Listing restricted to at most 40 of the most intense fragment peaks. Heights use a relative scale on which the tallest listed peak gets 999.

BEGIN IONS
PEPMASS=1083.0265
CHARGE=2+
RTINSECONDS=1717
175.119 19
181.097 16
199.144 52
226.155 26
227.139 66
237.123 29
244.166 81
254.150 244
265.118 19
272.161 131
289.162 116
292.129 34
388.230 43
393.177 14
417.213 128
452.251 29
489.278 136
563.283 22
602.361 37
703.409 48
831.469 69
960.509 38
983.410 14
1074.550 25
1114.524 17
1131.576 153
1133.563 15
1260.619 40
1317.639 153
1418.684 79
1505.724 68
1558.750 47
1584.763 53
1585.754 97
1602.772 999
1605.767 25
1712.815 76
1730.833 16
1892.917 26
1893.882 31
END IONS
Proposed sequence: [Carbamidomethyl]-ITYQPSTGEGNEQTITVGGR [likely, 65%]; alternatively anything else [unlikely, 35%]
Precursor neutral mass: 2164.038 Da
Matched peaks:
y16: 1602.772
b2-H2O: 254.150
y11: 1131.576
y13: 1317.639
y5: 489.278
b2: 272.161
b3-H2O: 417.213
y3: 289.162
y16-NH3: 1585.754
a2: 244.166
y14: 1418.684
y17-H2O: 1712.815
y8: 831.469
y15: 1505.724
y16-H2O: 1584.763
y7: 703.409
y4: 388.230
y12: 1260.619
y9: 960.509
y6: 602.361
int(YQ): 292.129
y18: 1893.882
int(TY-CO): 237.123
y10: 1074.550
b4: 563.283
y1: 175.119
int(TY): 265.118
y17: 1730.833
int(TYQ): 393.177

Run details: The sample was prepared from Mus musculus. Sample details: strain: C57BL/6; material: knee joint cartilage; health: osteoarthritis (anterior cruciate ligament transection). Digested with trypsin. Data were collected on Q Exactive HF.